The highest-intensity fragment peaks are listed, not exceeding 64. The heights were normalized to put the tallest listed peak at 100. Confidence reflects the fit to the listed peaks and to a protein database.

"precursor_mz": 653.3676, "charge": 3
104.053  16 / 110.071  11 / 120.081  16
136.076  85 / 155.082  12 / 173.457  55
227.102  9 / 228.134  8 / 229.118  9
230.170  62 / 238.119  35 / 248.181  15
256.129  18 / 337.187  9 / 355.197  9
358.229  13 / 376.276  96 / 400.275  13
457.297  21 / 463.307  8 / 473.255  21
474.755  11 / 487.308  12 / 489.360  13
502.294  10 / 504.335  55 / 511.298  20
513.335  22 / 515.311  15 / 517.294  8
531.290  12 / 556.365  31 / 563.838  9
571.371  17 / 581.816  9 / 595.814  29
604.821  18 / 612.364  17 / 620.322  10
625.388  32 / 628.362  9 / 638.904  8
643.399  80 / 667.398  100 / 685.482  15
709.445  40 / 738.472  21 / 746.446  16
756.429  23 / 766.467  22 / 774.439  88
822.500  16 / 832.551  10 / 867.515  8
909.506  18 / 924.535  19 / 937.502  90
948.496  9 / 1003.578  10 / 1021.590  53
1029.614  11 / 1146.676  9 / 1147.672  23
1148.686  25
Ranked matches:
* (tmt)-GAVVSMYPGTVYQK(tmt): very strong, 99%
Elemental formula: C84[13C]8H146N18[15N]2O24S | Theoretical neutral mass: 1957.0749 Da | Protein match: SET domain-containing protein 9 (SETD9, Q8NE22) | Residues: 148-161 | Organism: Homo sapiens
Ion assignments:
mz,ion
104.053,immonium M
136.076,immonium Y
155.082,int. PG
230.170,whole tag
238.119,int. PGT-H2O
256.129,int. PGT
355.197,int. PGTV
358.229,b2
376.276,y1
457.297,b3
487.308,y2-NH3
502.294,y7-H2O++
504.335,y2
511.298,y7++
556.365,b4
625.388,b5-H2O
643.399,b5
667.398,y3
746.446,a6
756.429,b6-H2O
766.467,y4
774.439,b6
867.515,y5
909.506,a7
924.535,y6
937.502,b7
1003.578,y7-H2O
1021.590,y7

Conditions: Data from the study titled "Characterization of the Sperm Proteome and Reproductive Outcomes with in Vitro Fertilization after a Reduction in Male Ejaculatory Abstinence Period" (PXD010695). Sampled organism(s): Homo sapiens. Recorded for this sample: material: sperm from semen; clinical group: normal. The digesting enzyme was trypsin. Note that the data were acquired on Orbitrap Fusion with HCD fragmentation.